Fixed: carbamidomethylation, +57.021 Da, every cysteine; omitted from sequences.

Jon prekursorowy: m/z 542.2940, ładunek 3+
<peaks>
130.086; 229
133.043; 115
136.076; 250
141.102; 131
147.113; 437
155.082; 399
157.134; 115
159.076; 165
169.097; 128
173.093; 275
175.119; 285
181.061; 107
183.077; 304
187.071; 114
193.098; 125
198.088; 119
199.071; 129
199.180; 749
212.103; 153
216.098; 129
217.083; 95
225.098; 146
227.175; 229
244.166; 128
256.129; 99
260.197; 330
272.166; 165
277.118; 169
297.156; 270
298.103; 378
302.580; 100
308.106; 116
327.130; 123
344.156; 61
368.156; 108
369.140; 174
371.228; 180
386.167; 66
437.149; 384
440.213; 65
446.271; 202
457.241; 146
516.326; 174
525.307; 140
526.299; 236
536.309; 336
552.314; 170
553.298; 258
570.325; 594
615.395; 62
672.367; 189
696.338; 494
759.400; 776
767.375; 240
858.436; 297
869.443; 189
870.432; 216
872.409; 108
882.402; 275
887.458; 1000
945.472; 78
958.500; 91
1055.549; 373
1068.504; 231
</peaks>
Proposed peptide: IIGATNPAQSEPGTIR
Confidence in the match: confident, 99%
Could also be: none
Mods: none | Formula: C69H117N21O24 | Theoretical neutral mass: 1623.8580 Da | Bonds covered: 9 of 15 | Protein's organism: Cajanus cajan | Observed mass: 1623.860 Da | Residues the ladder does not order: G3-N6, G13-I15
Peak identities: 175.12 y1+ +R; 446.27 y4+ +GTI; 272.17 y5++ +P; 672.37 y6+ +E; 759.40 y7+ +S; 887.46 y8+ +Q; 958.50 y9+ +A; 1055.55 y10+ +P; 227.18 b2+ +II; 570.33 b6+; 526.30 y5-NH3+; 869.44 y8-H2O+; 870.43 y8-NH3+; 552.31 b6-H2O+; 553.30 b6-NH3+; 199.18 a2+; 256.13 int PGT; 297.16 int PAQ; 344.16 int GATN

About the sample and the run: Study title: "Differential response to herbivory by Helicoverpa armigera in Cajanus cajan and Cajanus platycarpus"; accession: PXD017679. Material from Cajanus cajan was analysed. Protein digestion was performed with trypsin. Instrument = Q Exactive HF.